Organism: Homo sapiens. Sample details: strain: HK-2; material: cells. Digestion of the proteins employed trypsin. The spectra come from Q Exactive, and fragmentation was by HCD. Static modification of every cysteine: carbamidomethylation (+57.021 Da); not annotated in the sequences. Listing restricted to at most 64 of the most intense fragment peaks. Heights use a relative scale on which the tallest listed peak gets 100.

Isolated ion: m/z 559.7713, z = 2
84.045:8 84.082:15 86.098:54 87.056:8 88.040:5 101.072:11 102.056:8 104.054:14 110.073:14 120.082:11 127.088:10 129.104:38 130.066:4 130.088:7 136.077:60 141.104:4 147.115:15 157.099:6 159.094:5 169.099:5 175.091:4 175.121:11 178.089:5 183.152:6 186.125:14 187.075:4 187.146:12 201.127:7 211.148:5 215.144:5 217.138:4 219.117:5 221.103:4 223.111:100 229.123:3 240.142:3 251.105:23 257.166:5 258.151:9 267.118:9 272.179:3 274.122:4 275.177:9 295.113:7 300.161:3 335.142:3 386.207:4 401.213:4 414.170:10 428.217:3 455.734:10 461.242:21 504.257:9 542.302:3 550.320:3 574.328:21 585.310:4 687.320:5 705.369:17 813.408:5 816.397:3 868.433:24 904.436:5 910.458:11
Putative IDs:
* SYYMIGEQK 99%
Chemical formula: C50H75N11O16S
Theoretical neutral mass: 1117.5114 Da
Error: +14.9 ppm
Matched intensity: 68%
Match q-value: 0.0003
Cleavage: one end was not made by the enzyme
Interpreted peaks:
223.111 → a_2
136.077 → Y immonium
86.098 → L/I immonium
129.104 → y_1-H2O
868.433 → y_7
251.105 → b_2
574.328 → y_5
461.242 → y_4
705.369 → y_6
84.082 → K-NH3 immonium
147.115 → y_1
104.054 → M immonium
101.072 → Q immonium
414.170 → b_3
275.177 → y_2
267.118 → internal-YM-CO
258.151 → y_2-NH3
84.045 → E-H2O immonium
102.056 → E immonium
130.088 → y_1-NH3
295.113 → internal-YM
257.166 → y_2-H2O
386.207 → y_3-H2O
187.075 → internal-GE
300.161 → internal-IGE
428.217 → internal-IGEQ